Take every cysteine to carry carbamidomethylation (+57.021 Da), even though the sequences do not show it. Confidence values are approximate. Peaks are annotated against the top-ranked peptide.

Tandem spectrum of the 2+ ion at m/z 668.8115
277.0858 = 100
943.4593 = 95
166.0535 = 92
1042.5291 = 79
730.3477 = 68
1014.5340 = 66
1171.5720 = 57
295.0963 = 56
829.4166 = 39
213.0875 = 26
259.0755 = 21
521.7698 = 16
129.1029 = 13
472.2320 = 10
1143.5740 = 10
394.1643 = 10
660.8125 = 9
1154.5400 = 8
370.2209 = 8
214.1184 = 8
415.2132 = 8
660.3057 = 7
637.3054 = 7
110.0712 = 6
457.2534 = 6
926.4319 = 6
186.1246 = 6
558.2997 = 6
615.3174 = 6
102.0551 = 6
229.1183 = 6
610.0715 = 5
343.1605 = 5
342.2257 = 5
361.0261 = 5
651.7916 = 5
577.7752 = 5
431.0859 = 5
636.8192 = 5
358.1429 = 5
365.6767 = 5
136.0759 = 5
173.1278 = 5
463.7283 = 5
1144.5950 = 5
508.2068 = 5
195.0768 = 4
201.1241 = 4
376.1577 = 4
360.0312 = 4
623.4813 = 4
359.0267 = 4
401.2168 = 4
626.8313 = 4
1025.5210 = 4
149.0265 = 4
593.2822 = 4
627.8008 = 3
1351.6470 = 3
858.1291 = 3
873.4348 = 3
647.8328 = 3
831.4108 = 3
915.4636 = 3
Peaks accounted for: y1 +M[+15.9949] = 166.0535 | y2 +E = 295.0963 | y3 +V = 394.1643 | y4 +N = 508.2068 | b3 +RNV = 370.2209 | b4 +S = 457.2534 | b5 +T = 558.2997 | b6 +G = 615.3174 | b7 +D = 730.3477 | b7++ = 365.6767 | b8 +V = 829.4166 | b8++ = 415.2132 | b9 +N = 943.4593 | b9++ = 472.2320 | b10 +V = 1042.5291 | b10++ = 521.7698 | b11 +E = 1171.5720 | y2-H2O = 277.0858 | y3-H2O = 376.1577 | b9-NH3 = 926.4319 | b11-NH3 = 1154.5400 | b11-NH3++ = 577.7752 | a3 = 342.2257 | a9 = 915.4636 | a10 = 1014.5340 | a11 = 1143.5740 | int(NV-CO) = 186.1246 | int(VE-CO) = 201.1241 | int(NV) = 214.1184 | int(VE) = 229.1183 | int(NVE) = 343.1605 | immonium E = 102.0551
What it could be:
* RNVSTGDVNVEM[+15.9949] (prob. 99%)
Modified residues: oxidation on M12
Formula: C52H89N17O22S
Mass error: -0.3 ppm
Backbone bonds with an ion: 9 of 11
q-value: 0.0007
Organism: Homo sapiens
Observed mass: 1335.608 Da
Specificity: one end was not made by the enzyme
Stretches of unproven order: R1-V3

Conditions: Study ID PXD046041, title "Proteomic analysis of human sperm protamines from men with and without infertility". In terms of species, the sample is from Homo sapiens. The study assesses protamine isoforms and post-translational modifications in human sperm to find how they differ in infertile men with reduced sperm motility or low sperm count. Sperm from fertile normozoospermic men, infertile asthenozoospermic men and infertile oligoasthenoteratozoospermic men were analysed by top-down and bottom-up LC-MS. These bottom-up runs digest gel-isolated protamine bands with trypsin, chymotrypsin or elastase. Conditions of this sample: material: sperm; extract: acid-extracted protamines, gel bands of protamine 1 and 2. Digestion was done with chymotrypsin. Instrument | Orbitrap Fusion Lumos.